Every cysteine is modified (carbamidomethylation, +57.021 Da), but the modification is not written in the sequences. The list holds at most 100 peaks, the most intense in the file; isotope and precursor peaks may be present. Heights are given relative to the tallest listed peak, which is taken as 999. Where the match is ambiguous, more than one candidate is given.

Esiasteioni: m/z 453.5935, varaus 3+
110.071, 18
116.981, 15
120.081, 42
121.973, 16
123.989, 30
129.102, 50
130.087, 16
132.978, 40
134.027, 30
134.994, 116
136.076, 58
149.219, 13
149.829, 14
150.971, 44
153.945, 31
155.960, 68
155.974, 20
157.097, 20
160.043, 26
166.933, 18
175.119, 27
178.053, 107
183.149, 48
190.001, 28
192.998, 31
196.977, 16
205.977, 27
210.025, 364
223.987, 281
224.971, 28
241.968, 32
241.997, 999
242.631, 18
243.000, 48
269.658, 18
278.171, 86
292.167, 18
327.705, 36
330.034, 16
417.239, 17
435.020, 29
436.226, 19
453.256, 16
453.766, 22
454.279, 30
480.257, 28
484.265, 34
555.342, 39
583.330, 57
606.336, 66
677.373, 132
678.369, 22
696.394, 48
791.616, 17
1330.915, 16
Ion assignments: Imm-F at 120.08; y1 at 175.12; b4²⁺ at 242.63; b5²⁺ at 292.17; y3 at 436.23; b4 at 484.27; b5 at 583.33; y5 at 606.34; y6 at 677.37
Leading candidate: AQRQVVAGLNFR
ID confidence: 90%
Not ruled out: n/a
Modifications: none
Share of listed intensity explained: 12%
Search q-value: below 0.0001
Source protein: Kininogen-1 (KNG1, P01042)
Residues: 185-196
Observed mass: 1357.759 Da
Residues whose order the peaks leave open: A1-Q4, G8-L9, N10-F11

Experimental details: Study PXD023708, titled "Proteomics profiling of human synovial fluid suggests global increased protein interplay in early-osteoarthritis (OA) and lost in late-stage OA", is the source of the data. The sample material stems from Homo sapiens. Sample conditions: material: synovial fluid; clinical group: knee osteoarthritis. Enzyme: trypsin. The peptide ions were fragmented by HCD; the mass spectrometer was Q Exactive HF-X.